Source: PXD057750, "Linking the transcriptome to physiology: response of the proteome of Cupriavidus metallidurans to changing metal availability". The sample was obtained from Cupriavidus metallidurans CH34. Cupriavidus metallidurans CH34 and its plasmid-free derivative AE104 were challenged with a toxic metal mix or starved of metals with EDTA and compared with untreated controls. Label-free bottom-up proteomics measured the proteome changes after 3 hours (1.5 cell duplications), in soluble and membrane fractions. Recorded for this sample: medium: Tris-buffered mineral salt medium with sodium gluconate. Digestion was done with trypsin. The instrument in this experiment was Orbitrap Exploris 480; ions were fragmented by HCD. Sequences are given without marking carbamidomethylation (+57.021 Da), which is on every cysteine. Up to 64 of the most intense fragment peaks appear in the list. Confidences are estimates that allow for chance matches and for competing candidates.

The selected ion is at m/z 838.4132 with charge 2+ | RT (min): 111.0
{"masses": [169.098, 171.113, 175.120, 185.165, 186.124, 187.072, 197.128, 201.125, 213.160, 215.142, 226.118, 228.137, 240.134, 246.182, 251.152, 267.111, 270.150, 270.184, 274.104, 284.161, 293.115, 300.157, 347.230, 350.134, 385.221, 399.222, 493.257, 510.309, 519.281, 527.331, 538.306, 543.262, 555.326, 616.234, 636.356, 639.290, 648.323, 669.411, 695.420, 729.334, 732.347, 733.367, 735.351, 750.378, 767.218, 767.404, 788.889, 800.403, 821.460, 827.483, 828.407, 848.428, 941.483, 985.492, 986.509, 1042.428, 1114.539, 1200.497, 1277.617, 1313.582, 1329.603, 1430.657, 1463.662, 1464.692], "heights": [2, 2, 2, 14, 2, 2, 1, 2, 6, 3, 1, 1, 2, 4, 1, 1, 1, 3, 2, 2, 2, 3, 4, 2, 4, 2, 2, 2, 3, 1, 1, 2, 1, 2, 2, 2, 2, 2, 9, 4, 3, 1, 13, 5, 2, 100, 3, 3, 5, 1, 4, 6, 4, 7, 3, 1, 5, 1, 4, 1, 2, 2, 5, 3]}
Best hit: VLGEYEHISEGDTVK
Assignment confidence: 99%
PTMs: none
Elemental formula: C73H114N18O27
Precursor error: +1.1 ppm
Cleavages seen: 12 of 14
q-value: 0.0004
Precursor neutral mass: 1674.812 Da
Stretches of unproven order: G11-D12, V14-K15
Peak identities: 185.165 -> a2 | 213.160 -> b2 | 246.182 -> y2 | 270.184 -> b3 | 274.104 -> SEG internal | 300.157 -> LGE internal | 347.230 -> y3 | 350.134 -> GEY internal | 399.222 -> b4 | 493.257 -> y9(2+) | 519.281 -> y5 | 543.262 -> YEHI internal | 648.323 -> y6 | 732.347 -> y13(2+) | 735.351 -> y7 | 788.889 -> y14(2+) | 800.403 -> a7 | 828.407 -> b7 | 848.428 -> y8 | 941.483 -> b8 | 985.492 -> y9 | 1114.539 -> y10 | 1277.617 -> y11 | 1329.603 -> b12 | 1430.657 -> b13 | 1463.662 -> y13